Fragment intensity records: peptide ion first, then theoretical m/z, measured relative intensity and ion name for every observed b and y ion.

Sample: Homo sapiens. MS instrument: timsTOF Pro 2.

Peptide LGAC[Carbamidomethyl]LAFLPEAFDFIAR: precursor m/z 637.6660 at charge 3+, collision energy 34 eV
311.171 / 620 <y5 2+>
359.240 / 709 <y3>
402.181 / 284 <b4>
420.224 / 148 <y7 2+>
506.309 / 745 <y4>
515.265 / 514 <b5>
533.272 / 662 <y9 2+>
586.302 / 633 <b6>
589.814 / 893 <y10 2+>
621.336 / 242 <y5>
663.348 / 360 <y11 2+>
733.370 / 999 <b7>
768.404 / 703 <y6>
839.441 / 810 <y7>
846.454 / 443 <b8>
899.453 / 550 <y16 2+>
968.484 / 301 <y8>
1065.536 / 485 <y9>
1072.550 / 266 <b10>

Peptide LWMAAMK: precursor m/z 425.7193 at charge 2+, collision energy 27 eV
278.153 / 215 <y2>
300.171 / 268 <b2>
349.190 / 426 <y3>
420.228 / 202 <y4>
431.211 / 190 <b3>
502.248 / 121 <b4>
551.268 / 999 <y5>
737.347 / 952 <y6>

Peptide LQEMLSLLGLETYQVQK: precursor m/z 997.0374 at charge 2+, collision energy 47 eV
275.171 / 999 <y2>
374.240 / 681 <y3>
502.233 / 760 <b4>
502.298 / 380 <y4>
615.317 / 760 <b5>
665.362 / 725 <y5>
702.349 / 681 <b6>
815.433 / 495 <b7>
895.452 / 486 <y7>
928.517 / 557 <b8>
1008.536 / 539 <y8>
1065.557 / 557 <y9>
1098.623 / 186 <b10>
1178.642 / 566 <y10>
1491.776 / 186 <b13>

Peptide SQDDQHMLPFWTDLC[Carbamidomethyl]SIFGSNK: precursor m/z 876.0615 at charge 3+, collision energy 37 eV
331.125 / 252 <b3>
348.188 / 427 <y3>
405.209 / 284 <y4>
446.152 / 46 <b4>
478.201 / 309 <b8 2+>
513.258 / 540 <y9 2+>
526.727 / 256 <b9 2+>
552.278 / 853 <y5>
574.210 / 260 <b5>
600.261 / 420 <b10 2+>
621.295 / 455 <y11 2+>
665.362 / 320 <y6>
693.301 / 576 <b11 2+>
711.269 / 299 <b6>
714.335 / 363 <y12 2+>
743.825 / 501 <b12 2+>
752.394 / 594 <y7>
801.338 / 327 <b13 2+>
836.395 / 238 <y14 2+>
842.310 / 203 <b7>
857.880 / 334 <b14 2+>
912.424 / 932 <y8>
937.895 / 302 <b15 2+>
955.394 / 999 <b8>
958.458 / 32 <y16 2+>
981.411 / 398 <b16 2+>
1025.508 / 224 <y9>
1037.953 / 299 <b17 2+>
1052.447 / 199 <b9>
1091.016 / 309 <y18 2+>
1139.998 / 267 <b19 2+>
1140.535 / 672 <y10>
1148.530 / 188 <y19 2+>
1183.514 / 277 <b20 2+>
1199.515 / 487 <b10>
1206.043 / 430 <y20 2+>
1241.583 / 363 <y11>
1385.594 / 156 <b11>
1427.662 / 132 <y12>
1486.642 / 235 <b12>
1574.731 / 32 <y13>

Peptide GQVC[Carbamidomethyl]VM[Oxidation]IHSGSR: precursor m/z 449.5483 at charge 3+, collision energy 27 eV
319.172 / 347 <y3>
328.677 / 478 <y6 2+>
402.195 / 283 <y7 2+>
406.204 / 999 <y4>
445.186 / 152 <b4>
531.745 / 400 <y9 2+>
543.247 / 457 <b10 2+>
543.263 / 889 <y5>
544.255 / 407 <b5>
581.279 / 358 <y10 2+>
656.347 / 347 <y6>
803.383 / 244 <y7>
804.374 / 351 <b7>
902.451 / 326 <y8>
1062.482 / 230 <y9>

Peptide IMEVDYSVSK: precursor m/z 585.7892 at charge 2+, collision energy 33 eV
333.213 / 271 <y3>
374.174 / 248 <b3>
420.245 / 192 <y4>
473.243 / 192 <b4>
583.309 / 178 <y5>
698.336 / 437 <y6>
751.333 / 236 <b6>
797.404 / 632 <y7>
926.447 / 999 <y8>
1057.487 / 320 <y9>

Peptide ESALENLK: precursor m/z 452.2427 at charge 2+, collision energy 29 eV
260.197 / 179 <y2>
288.119 / 428 <b3>
503.282 / 692 <y4>
616.366 / 574 <y5>
687.404 / 999 <y6>
774.436 / 271 <y7>

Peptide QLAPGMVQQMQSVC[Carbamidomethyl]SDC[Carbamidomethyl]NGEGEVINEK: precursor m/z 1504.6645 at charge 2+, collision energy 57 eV
503.282 / 684 <y4>
602.351 / 576 <y5>
697.370 / 901 <b7>
917.457 / 98 <y8>
953.487 / 586 <b9>
1212.586 / 999 <b11>

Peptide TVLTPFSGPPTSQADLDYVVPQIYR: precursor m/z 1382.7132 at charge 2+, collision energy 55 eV
415.255 / 527 <b4>
451.266 / 677 <y3>
676.378 / 614 <y5>
746.408 / 440 <b7>
775.446 / 503 <y6>
803.430 / 393 <b8>
1384.711 / 999 <b14>
1499.738 / 378 <b15>